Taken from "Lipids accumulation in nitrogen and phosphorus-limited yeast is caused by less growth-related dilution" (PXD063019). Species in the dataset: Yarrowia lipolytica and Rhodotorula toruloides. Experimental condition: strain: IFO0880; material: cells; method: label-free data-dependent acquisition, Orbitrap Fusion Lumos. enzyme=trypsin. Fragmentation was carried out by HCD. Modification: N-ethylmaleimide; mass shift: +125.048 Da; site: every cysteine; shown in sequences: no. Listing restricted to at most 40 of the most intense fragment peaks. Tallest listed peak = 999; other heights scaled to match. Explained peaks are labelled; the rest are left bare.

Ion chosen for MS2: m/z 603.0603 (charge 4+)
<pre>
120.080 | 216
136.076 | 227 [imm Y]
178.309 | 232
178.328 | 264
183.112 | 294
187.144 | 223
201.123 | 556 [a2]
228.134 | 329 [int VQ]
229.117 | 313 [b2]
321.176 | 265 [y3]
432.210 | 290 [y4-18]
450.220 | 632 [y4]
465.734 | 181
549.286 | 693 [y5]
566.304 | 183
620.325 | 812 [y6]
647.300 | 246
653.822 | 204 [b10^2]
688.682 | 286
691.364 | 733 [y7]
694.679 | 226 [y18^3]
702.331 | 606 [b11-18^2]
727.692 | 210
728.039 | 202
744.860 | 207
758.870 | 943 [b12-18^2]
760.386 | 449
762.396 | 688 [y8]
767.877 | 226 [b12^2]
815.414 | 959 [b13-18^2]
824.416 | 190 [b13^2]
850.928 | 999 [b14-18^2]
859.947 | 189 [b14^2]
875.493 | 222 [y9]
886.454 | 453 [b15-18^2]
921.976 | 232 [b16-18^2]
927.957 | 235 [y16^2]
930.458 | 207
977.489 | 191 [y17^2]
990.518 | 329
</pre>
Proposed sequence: EVVQVWQHYHDLLAAAVESSK, probability 0.99
Modifications: none
Molecular formula: C109H165N29O33
Calculated mass: 2408.2125 Da
Share of listed intensity explained: 75%
Residues whose order the peaks leave open: E1-V2, W6-H10, D11-L12, S19-K21